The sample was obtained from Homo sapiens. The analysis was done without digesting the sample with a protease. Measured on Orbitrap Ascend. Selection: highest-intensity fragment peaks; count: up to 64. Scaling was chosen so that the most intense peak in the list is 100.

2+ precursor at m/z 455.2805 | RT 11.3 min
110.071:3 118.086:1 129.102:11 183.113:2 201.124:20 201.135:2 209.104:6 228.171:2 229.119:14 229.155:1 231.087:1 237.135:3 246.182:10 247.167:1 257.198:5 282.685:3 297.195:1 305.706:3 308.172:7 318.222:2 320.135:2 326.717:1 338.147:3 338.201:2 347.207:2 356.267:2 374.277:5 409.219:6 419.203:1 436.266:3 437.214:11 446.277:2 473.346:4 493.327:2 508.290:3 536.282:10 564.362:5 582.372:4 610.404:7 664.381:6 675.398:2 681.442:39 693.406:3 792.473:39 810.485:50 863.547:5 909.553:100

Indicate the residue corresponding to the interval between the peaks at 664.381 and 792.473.
Delta = 128.092; match: lysine (K) (residue mass 128.095).

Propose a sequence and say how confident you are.
1. VEAHVKKV [secure, 99%]

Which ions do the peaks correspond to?
118.09: y1 +V, 246.18: y2 +K, 374.28: y3 +K, 473.35: y4 +V, 610.40: y5 +H, 305.71: y5^2, 681.44: y6 +A, 810.49: y7 +E, 229.12: b2 +VE, 437.21: b4 +AH, 536.28: b5 +V, 664.38: b6 +K, 792.47: b7 +K, 228.17: y2-H2O, 229.16: y2-NH3, 356.27: y3-H2O, 297.20: y5-NH3^2, 419.20: b4-H2O, 201.12: a2, 409.22: a4, 508.29: a5, 446.28: precursor-H2O^2, 909.55: precursor, 209.10: internal-AH, 237.14: internal-HV, 257.20: internal-KK, 308.17: internal-AHV, 320.14: internal-EAH-H2O, 338.15: internal-EAH, 436.27: internal-AHVK, 493.33: internal-HVKK, 110.07: immonium H

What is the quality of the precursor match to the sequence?
Against the calculated m/z of 455.2795, the error is +2.3 ppm.

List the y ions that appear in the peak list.
y1, y2, y3, y4, y5, y6 and y7.